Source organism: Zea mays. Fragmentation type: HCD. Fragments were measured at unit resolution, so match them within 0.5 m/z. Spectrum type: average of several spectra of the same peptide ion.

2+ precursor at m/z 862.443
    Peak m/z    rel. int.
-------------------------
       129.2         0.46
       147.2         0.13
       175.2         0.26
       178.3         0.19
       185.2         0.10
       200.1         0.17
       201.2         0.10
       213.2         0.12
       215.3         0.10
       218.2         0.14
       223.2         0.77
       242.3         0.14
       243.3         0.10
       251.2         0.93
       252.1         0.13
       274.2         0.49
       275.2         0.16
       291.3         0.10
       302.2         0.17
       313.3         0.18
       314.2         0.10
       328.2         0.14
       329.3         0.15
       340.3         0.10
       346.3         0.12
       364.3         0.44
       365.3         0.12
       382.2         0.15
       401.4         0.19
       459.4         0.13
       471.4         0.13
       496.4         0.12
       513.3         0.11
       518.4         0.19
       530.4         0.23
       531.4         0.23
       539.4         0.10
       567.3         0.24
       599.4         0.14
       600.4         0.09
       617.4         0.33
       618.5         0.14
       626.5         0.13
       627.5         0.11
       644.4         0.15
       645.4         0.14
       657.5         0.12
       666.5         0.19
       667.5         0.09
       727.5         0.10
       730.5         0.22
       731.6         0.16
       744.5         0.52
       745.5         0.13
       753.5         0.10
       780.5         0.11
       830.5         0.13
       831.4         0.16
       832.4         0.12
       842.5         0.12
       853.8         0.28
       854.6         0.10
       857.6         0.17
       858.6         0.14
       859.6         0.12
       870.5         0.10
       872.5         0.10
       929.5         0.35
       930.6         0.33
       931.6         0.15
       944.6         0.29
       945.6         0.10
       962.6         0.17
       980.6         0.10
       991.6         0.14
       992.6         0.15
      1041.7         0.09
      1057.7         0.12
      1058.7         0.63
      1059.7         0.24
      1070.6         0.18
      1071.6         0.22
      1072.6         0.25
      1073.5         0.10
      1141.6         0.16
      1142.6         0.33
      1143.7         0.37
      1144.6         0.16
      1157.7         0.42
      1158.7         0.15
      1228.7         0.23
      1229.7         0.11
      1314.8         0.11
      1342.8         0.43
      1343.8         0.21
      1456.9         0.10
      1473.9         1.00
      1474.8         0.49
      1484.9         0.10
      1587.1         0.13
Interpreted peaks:
m/z 175.2: y1 +R
m/z 518.4: y4 +LTE
m/z 744.5: y6 +PE
m/z 857.6: y7 +L
m/z 944.6: y8 +S
m/z 1058.7: y9 +N
m/z 1157.7: y10 +V
m/z 1228.7: y11 +A
m/z 1342.8: y12 +N
m/z 1473.9: y13 +M
m/z 251.2: b2 +HL
m/z 382.2: b3 +M
m/z 496.4: b4 +N
m/z 567.3: b5 +A
m/z 666.5: b6 +V
m/z 780.5: b7 +N
m/z 980.6: b9 +SL
m/z 727.5: y6-NH3
m/z 364.3: b3-H2O
m/z 962.6: b9-H2O
m/z 223.2: a2
m/z 539.4: a5
m/z 365.3: b3-H2O isotope
m/z 667.5: b6 isotope
m/z 745.5: y6 isotope
m/z 945.6: y8 isotope
m/z 1059.7: y9 isotope
m/z 1158.7: y10 isotope
m/z 1229.7: y11 isotope
m/z 1343.8: y12 isotope
m/z 1474.8: y13 isotope
ID: HLMNAVNSLPELTER [0.99]
Modifications: none
Calculated mass: 1722.8723 Da
Explained intensity: 45%
Bond coverage: 10 of 14